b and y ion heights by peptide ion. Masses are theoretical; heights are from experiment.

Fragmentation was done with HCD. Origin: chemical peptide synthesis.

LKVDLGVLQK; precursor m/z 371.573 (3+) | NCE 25
147.1128 <18> y1
194.6314 <11> y3(2+)
228.6445 <14> b4(2+)
242.1863 <8> b2
244.1656 <11> y4(2+)
272.6763 <2> y5(2+)
275.1714 <21> y2
285.1865 <2> b5(2+)
313.6972 <2> b6(2+)
329.2183 <1> y6(2+)
341.2547 <3> b3
388.2554 <100> y3
456.2816 <34> b4
487.3239 <27> y4
500.3135 <14> y9(2+)
544.3453 <50> y5
569.3657 <5> b5
626.3872 <42> b6
657.4294 <4> y6
725.4556 <9> b7
772.4564 <5> y7
838.5397 <1> b8
871.5247 <2> y8

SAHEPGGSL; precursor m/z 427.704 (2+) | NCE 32
110.0706 <24> Imm-H
132.1019 <67> y1
219.1339 <32> y2
296.1353 <59> b3
425.1779 <100> b4
579.2521 <12> b6
636.2736 <20> b7
723.3057 <24> b8

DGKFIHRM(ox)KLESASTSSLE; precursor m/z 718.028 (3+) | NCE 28
148.0604 <100> y1
261.1445 <44> y2
561.3031 <15> b5
686.3637 <19> b11(2+)
765.3983 <14> b13(2+)
808.9143 <17> b14(2+)
859.4382 <17> b15(2+)
902.9542 <21> b16(2+)
946.4702 <63> b17(2+)
1003.0122 <26> b18(2+)

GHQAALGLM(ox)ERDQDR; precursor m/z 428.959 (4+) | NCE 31
175.1190 <34> y1
195.0876 <27> b2
233.1139 <2> b5(2+)
323.1462 <29> b3
345.1699 <12> y5(2+)
394.1833 <49> b4
409.6912 <9> y6(2+)
418.2045 <21> y3
465.2205 <71> b5
483.2089 <35> y7(2+)
533.2314 <4> y4
539.7509 <13> y8(2+)
568.2617 <100> y9(2+)
578.3045 <6> b6
624.8037 <20> y10(2+)
635.3260 <10> b7
660.3223 <2> y11(2+)

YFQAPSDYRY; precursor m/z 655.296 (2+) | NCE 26
311.1390 <15> b2
338.1823 <1> y2
400.6823 <13> y6(2+)
436.2009 <1> y7(2+)
439.1976 <28> b3
500.2302 <6> y8(2+)
501.2456 <16> y3
510.2347 <14> b4
564.7591 <1> b9(2+)
573.7643 <3> y9(2+)
607.2875 <1> b5
616.2725 <2> y4
703.3046 <4> y5
800.3574 <100> y6
809.3464 <1> b7
871.3945 <49> y7
999.4531 <32> y8
1146.5215 <3> y9

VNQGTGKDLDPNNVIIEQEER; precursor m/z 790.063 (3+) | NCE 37
175.1190 <31> y1
214.1186 <45> b2
304.1616 <28> y2
342.1772 <17> b3
402.1983 <3> y6(2+)
433.2041 <6> y3
500.2463 <4> b5
514.7540 <4> b10(2+)
561.2627 <30> y4
563.2804 <3> b11(2+)
677.3233 <4> b13(2+)
690.3053 <40> y5
800.3897 <5> b8
803.3893 <84> y6
913.4738 <6> b9
916.4734 <100> y7
1015.5419 <17> y8
1028.5007 <23> b10
1129.5848 <10> y9
1239.5964 <3> b12
1243.6277 <4> y10
1340.6804 <15> y11

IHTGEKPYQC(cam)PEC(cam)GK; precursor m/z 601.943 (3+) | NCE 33
147.1128 <10> y1
204.1343 <14> y2
251.1503 <100> b2
295.6338 <3> y5(2+)
352.1979 <10> b3
364.1649 <27> y3
375.6491 <2> y6(2+)
382.2085 <1> b7(2+)
409.2194 <1> b4
439.6784 <1> y7(2+)
463.7402 <1> b8(2+)
493.2075 <4> y4
527.7695 <1> b9(2+)
538.2620 <3> b5
569.7365 <13> y9(2+)
590.2603 <56> y5
607.7848 <3> b10(2+)
633.7839 <16> y10(2+)
666.3569 <3> b6
698.3052 <3> y11(2+)
720.8325 <1> b12(2+)
726.8159 <20> y12(2+)
750.2909 <28> y6
777.3398 <84> y13(2+)
845.8693 <5> y14(2+)
878.3495 <9> y7
1041.4128 <8> y8
1138.4656 <47> y9
1266.5605 <1> y10
1452.6246 <1> y12

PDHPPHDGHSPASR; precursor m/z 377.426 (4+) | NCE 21
175.1190 <7> y1
213.0870 <9> b2
215.6241 <100> y4(2+)
259.1401 <37> y5(2+)
321.8179 <10> y9(3+)
330.8107 <40> b9(3+)
333.1881 <34> y3
350.1459 <29> b3
356.1803 <11> y7(2+)
359.8214 <33> b10(3+)
386.5197 <47> y11(3+)
413.6937 <8> y8(2+)
430.2408 <89> y4
432.2060 <34> y12(3+)
470.5483 <30> y13(3+)
482.2232 <10> y9(2+)
495.7125 <49> b9(2+)
517.2729 <8> y5
539.2285 <8> b10(2+)
579.2759 <33> y11(2+)

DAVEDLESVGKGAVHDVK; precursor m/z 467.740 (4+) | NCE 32
147.1128 <51> y1
187.0713 <91> b2
246.1812 <100> y2
249.6372 <3> y4(2+)
286.1397 <17> b3
361.2082 <24> y3
366.2085 <8> y11(3+)
427.2481 <5> y8(2+)
455.7589 <42> y9(2+)
485.2597 <3> y14(3+)
498.2671 <26> y4
505.2931 <20> y10(2+)
548.8091 <94> y11(2+)
561.2967 <3> y16(3+)
597.3355 <11> y5
613.3304 <86> y12(2+)
668.3726 <9> y6
669.8724 <36> y13(2+)
725.3940 <54> y7
727.3859 <72> y14(2+)
791.9072 <41> y15(2+)
853.4890 <9> y8
910.5105 <43> y9
1009.5789 <3> y10
1096.6110 <4> y11

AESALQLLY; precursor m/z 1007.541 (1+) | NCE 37
182.0812 <8> y1
201.0870 <93> b2
288.1190 <100> b3
295.1652 <16> y2
359.1561 <64> b4
472.2402 <48> b5
600.2988 <15> b6
713.3828 <8> b7

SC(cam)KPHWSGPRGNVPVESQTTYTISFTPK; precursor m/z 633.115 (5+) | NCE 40
147.1128 <31> y1
244.1656 <72> y2
248.0699 <24> b2
266.1235 <5> b6(3+)
345.2133 <21> y3
376.1649 <6> b3
455.5474 <7> b12(3+)
473.2177 <3> b4
488.5702 <33> b13(3+)
492.2816 <5> y4
520.9211 <6> b14(3+)
579.3137 <28> y5
610.2766 <9> b5
682.8174 <33> b12(2+)
687.3510 <5> y12(2+)
692.3978 <16> y6
702.3376 <4> b19(3+)
732.3517 <100> b13(2+)
780.8781 <11> b14(2+)
793.4454 <21> y7
796.3559 <6> b6
830.4123 <23> b15(2+)
894.9335 <11> b16(2+)
956.5088 <7> y8
1002.4789 <3> b18(2+)
1057.5564 <4> y9

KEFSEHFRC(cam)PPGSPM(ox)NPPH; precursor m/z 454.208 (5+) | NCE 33
156.0768 <100> y1
175.5948 <10> y3(2+)
253.1295 <36> y2
258.1448 <2> b2
350.1823 <39> y3
354.6603 <2> y6(2+)
379.6770 <4> b6(2+)
407.8538 <9> b9(3+)
440.2047 <10> b10(3+)
453.2112 <2> b7(2+)
464.2252 <10> y4
472.5557 <1> b11(3+)
491.5628 <18> b12(3+)
520.5735 <15> b13(3+)
531.2618 <2> b8(2+)
552.9244 <1> b14(3+)
611.2771 <10> b9(2+)
621.2878 <2> b5
659.8035 <4> b10(2+)
708.3134 <1> y6
708.3299 <1> b11(2+)
736.8406 <15> b12(2+)
758.3468 <2> b6
780.3566 <5> b13(2+)

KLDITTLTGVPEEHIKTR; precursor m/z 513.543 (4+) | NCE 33
175.1190 <3> y1
242.1863 <1> b2
259.1765 <1> y4(2+)
276.1666 <2> y2
286.1761 <1> b5(2+)
327.7059 <3> y5(2+)
337.1857 <9> y8(3+)
357.2133 <1> b3
370.2085 <1> y9(3+)
392.2272 <4> y6(2+)
393.2420 <1> b7(2+)
404.2616 <5> y3
443.7658 <2> b8(2+)
456.7485 <3> y7(2+)
470.2973 <2> b4
472.2766 <1> b9(2+)
505.2749 <100> y8(2+)
517.3456 <4> y4
554.8091 <4> y9(2+)
571.3450 <2> b5
583.3198 <9> y10(2+)
633.8437 <12> y11(2+)
634.8585 <3> b12(2+)
654.4045 <10> y5
672.3926 <10> b6
690.3857 <1> y12(2+)
783.4471 <4> y6
785.4767 <4> b7
886.5244 <1> b8
912.4897 <2> y7
943.5459 <3> b9
1009.5425 <7> y8
1042.6143 <1> b10